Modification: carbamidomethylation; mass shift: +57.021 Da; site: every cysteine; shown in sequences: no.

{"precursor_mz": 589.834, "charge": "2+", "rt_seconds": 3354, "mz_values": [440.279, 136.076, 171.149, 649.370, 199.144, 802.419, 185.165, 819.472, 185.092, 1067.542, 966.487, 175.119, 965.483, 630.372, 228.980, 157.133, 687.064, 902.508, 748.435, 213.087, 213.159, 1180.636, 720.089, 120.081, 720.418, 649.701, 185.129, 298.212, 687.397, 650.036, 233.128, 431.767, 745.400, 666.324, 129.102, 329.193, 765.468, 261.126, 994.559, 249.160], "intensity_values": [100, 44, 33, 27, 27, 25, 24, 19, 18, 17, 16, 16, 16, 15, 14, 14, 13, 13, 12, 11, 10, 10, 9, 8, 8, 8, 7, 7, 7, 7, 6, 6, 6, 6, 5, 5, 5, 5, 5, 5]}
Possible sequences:
1. VLM(+15.99)AVVEVFR (prob. 0.99)
Elemental formula: C54H91N13O14S; Calculated monoisotopic mass: 1177.6529 Da; Backbone bonds with an ion: 5 of 9; Precursor neutral mass: 1177.653 Da; Stretches of unproven order: V1-L2, V6-F9
Labelled peaks: y5 at 649.370; a2 at 185.165; y7 at 819.472; y1 at 175.119; y8-CH4SO at 902.508; y6 at 748.435; b2 at 213.159; immonium F at 120.081

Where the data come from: Sample details: organism: Metallosphaera javensis; material: whole cells; treatment: none (host monoculture). Digest: trypsin. For these measurements the instrument was Orbitrap Exploris 480 and fragmentation was done by HCD.